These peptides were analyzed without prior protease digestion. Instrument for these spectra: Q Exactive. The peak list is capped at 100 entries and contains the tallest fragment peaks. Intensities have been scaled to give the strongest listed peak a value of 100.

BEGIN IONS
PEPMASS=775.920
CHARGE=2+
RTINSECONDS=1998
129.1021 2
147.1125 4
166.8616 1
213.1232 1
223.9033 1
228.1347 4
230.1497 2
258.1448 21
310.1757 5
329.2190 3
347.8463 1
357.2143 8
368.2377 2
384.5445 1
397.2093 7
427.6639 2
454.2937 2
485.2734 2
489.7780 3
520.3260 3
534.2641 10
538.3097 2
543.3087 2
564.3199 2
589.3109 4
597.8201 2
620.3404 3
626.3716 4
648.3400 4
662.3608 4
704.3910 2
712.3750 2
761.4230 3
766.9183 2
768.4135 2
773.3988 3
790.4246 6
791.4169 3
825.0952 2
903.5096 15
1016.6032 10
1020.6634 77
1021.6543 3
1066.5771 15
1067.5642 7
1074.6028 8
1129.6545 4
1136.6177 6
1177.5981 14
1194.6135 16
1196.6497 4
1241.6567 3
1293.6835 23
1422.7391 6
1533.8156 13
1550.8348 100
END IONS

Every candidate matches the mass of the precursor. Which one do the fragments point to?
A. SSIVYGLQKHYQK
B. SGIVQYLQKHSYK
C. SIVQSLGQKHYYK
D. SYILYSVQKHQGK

Select B (SGIVQYLQKHSYK).

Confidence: 99%
Identified fragments:
147.1125	y1
310.1757	y2
397.2093	y3
534.2641	y4
662.3608	y5
790.4246	y6
903.5096	y7
1066.5771	y8
1194.6135	y9
597.8201	y9^2
1293.6835	y10
258.1448	b3
357.2143	b4
485.2734	b5
648.3400	b6
761.4230	b7
1241.6567	b11
129.1021	y1-18
773.3988	y6-17
1177.5981	y9-17
589.3109	y9-17^2
1136.6177	b10-18
230.1497	a3
329.2190	a4
620.3404	a6
766.9183	prec-18^2
1550.8348	prec